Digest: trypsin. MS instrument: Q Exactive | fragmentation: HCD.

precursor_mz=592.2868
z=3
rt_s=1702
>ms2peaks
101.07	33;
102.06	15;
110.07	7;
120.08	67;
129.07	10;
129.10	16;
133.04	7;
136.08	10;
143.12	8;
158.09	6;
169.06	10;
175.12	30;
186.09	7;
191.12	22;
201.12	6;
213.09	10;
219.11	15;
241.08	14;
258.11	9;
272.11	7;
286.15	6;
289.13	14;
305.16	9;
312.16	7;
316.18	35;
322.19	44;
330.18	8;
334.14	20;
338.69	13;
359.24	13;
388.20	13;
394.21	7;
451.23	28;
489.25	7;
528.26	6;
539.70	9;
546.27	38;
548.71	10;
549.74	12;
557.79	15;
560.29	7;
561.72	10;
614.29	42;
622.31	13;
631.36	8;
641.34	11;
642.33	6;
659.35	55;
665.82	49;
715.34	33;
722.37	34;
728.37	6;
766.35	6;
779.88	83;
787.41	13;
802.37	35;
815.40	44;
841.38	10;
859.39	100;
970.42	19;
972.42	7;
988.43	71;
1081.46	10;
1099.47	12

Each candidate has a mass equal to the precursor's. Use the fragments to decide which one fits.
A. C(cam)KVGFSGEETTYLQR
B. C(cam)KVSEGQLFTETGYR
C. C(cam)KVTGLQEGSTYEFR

Which one? C, C(cam)KVTGLQEGSTYEFR. Matched b and y ions stand at 4 for A, 4 for B and 16 for C.

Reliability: 0.99
Annotated peaks:
Q immonium	101.07
E immonium	102.06
F immonium	120.08
a1	133.04
Y immonium	136.08
y1-NH3	158.09
y1	175.12
int VT	201.12
int QE	258.11
b2-NH3	272.11
b2	289.13
y2-NH3	305.16
y2	322.19
b6^2	330.18
b3	388.20
b7^2	394.21
y3	451.23
b4	489.25
b5-H2O	528.26
b5	546.27
y9-H2O^2	549.74
y4	614.29
a6	631.36
b6-H2O	641.34
b6-NH3	642.33
b6	659.35
y5	715.34
b7	787.41
y6	802.37
y7-H2O	841.38
y7	859.39
y8-H2O	970.42
y8	988.43
y9-NH3	1099.47